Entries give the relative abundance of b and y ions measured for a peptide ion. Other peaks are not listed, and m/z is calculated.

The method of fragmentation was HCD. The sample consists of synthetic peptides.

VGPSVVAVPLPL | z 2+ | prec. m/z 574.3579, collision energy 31
229.155 100 y2
341.182 2 b4
439.292 8 y4
440.250 4 b5
538.360 2 y5
539.319 3 b6
610.356 10 b7
709.424 10 b8
806.477 3 b9
919.561 8 b10

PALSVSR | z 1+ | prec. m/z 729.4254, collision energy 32
169.097 53 b2
175.119 100 y1
262.151 21 y2
282.181 69 b3
361.219 14 y3
369.213 85 b4
468.282 26 b5
555.314 14 b6

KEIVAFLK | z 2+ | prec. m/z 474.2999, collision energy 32
147.113 100 y1
258.145 19 b2
260.197 63 y2
371.229 19 b3
407.265 42 y3
470.297 8 b4
478.302 44 y4
541.334 29 b5
577.371 46 y5
688.403 52 b6
690.455 81 y6
801.487 25 b7
819.497 85 y7

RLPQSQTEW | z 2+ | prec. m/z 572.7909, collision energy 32
205.097 60 y1
248.156 3 b4^2
270.192 23 b2
406.225 9 b7^2
495.304 35 b4
582.336 17 b5
710.394 34 b6
811.442 29 b7
940.485 100 b8